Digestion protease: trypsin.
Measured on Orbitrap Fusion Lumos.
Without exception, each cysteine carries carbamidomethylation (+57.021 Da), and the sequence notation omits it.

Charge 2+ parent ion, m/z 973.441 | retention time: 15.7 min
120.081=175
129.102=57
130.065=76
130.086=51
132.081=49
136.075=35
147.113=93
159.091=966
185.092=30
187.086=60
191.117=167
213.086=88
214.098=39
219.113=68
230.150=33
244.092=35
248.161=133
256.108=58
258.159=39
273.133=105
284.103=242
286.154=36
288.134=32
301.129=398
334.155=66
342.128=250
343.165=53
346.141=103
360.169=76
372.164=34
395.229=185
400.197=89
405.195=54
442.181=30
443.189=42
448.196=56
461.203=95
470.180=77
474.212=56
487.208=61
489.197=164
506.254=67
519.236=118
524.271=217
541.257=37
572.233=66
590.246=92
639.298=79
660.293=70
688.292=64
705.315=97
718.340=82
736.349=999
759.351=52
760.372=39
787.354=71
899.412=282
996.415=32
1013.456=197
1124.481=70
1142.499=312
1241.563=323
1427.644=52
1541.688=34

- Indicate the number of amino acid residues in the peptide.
  A total of 15 residues.

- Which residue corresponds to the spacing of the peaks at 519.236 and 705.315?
  The peaks are 186.079 apart, matching tryptophan (W) with residue mass 186.079.

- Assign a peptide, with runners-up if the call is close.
  AFWNWVENYPDEFTK
Confidence: firm
Other candidates: none in contention

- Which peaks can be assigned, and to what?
  - y6, 736.35
- Imm-W, 159.09
- internal WN, 301.13
- y10, 1241.56
- y9, 1142.50
- y7, 899.41
- internal PDE, 342.13
- y4, 524.27
- y8, 1013.46
- y3, 395.23
- Imm-F, 120.08
- a2, 191.12
- internal PDEF, 489.20
- y2, 248.16
- b4, 519.24
- internal WN-CO, 273.13
- b5, 705.32
- y1, 147.11
- internal PDEFT, 590.25
- internal NWV, 400.20
- internal PD, 213.09
- y6-H2O, 718.34
- y5, 639.30
- b6-NH3, 787.35
- y9-H2O, 1124.48
- b2, 219.11
- internal FW, 334.16
- b5-NH3, 688.29
- internal WNW, 487.21
- y1-H2O, 129.10
- internal FWN, 448.20
- b3, 405.20
- y11, 1427.64
- y1-NH3, 130.09
- internal WV-CO, 258.16
- internal WV, 286.15
- Imm-Y, 136.08
- internal EN, 244.09
- y12, 1541.69
- y2-H2O, 230.15
- internal PD-CO, 185.09

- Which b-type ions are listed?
  b2, b3, b4 and b5.

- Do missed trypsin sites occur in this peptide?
  Zero missed sites.